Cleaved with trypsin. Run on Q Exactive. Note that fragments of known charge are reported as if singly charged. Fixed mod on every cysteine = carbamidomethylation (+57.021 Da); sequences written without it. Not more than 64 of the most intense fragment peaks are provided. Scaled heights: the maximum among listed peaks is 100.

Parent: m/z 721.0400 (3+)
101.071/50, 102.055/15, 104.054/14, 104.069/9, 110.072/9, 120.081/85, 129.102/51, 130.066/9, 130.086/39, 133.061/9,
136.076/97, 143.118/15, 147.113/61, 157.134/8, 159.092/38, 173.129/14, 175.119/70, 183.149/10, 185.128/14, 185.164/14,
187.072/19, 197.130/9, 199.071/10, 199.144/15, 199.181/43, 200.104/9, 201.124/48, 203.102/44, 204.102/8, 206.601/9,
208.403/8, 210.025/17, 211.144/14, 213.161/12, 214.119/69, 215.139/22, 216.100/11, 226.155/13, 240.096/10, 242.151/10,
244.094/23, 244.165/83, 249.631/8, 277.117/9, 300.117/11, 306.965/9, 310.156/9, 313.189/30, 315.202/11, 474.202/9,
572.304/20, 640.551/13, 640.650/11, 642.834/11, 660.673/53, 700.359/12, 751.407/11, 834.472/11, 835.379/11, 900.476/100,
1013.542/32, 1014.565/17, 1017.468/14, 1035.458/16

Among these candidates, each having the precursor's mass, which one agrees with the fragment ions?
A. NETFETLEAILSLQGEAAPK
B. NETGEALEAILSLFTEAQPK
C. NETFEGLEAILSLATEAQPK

Candidate A. Matched ions (b and y): 9 for A, 4 for B and 4 for C.

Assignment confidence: secure
What each peak is: imm(Q) at 101.071 | imm(E) at 102.055 | imm(F) at 120.081 | y1-H2O at 129.102 | y1-NH3 at 130.086 | y1 at 147.113 | a2 at 216.100 | y2-H2O at 226.155 | b2 at 244.094 | y2 at 244.165 | y5-NH3++ at 249.631 | y3 at 315.202 | b4-H2O at 474.202 | y6 at 572.304 | y7 at 700.359 | b7 at 835.379 | y9 at 900.476 | b9 at 1035.458